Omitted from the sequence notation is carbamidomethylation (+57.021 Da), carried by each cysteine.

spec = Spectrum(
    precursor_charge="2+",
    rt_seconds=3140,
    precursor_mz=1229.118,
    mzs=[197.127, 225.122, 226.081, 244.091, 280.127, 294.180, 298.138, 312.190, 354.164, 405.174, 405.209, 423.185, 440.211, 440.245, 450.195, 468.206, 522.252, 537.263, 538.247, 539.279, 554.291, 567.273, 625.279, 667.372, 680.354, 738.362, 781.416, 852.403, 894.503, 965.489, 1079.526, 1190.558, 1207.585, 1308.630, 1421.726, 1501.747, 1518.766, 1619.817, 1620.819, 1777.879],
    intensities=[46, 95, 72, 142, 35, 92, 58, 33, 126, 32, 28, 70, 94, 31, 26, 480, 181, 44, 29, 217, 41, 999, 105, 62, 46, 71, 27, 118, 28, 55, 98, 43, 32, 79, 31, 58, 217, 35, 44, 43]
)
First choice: (-17.03)-QLENVISATPLTQNLNLSDEFK
Confidence in the match: 0.99
Modified residues: cyclisation to pyroglutamate on the N-terminus | Monoisotopic mass: 2456.2435 Da | Matched intensity: 89% | Cleavages seen: 17 of 21 | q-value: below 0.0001 | Taxon: Flavobacterium johnsoniae | Residues whose order the peaks leave open: Q1-L2, S7-A8, D19-E20, F21-K22
What each peak is:
| m/z | ion |
|---|---|
| 197.127 | a2 |
| 225.122 | b2 |
| 226.081 | int(EN-18) |
| 244.091 | int(EN) |
| 294.180 | y2 |
| 312.190 | int(TPL) |
| 354.164 | b3 |
| 405.209 | y3-18 |
| 440.211 | a4 |
| 440.245 | int(PLTQ) |
| 450.195 | b4-18 |
| 468.206 | b4 |
| 538.247 | y4 |
| 539.279 | a5 |
| 554.291 | int(PLTQN) |
| 567.273 | b5 |
| 625.279 | y5 |
| 667.372 | int(PLTQNL) |
| 680.354 | b6 |
| 738.362 | y6 |
| 852.403 | y7 |
| 965.489 | y8 |
| 1079.526 | y9 |
| 1190.558 | y10-17 |
| 1207.585 | y10 |
| 1308.630 | y11 |
| 1421.726 | y12 |
| 1501.747 | y13-17 |
| 1518.766 | y13 |
| 1619.817 | y14 |
| 1620.819 | y14 M+1 |
| 1777.879 | y16 |

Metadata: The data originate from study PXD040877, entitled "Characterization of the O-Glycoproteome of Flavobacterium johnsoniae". Source species: Flavobacterium johnsoniae UW101. Experimental condition: strain: UW101; material: soluble fraction; extract: SDS-PAGE gel bands, trypsin digest. The proteins underwent trypsin digestion. Mass spectrometer: Orbitrap Fusion Lumos.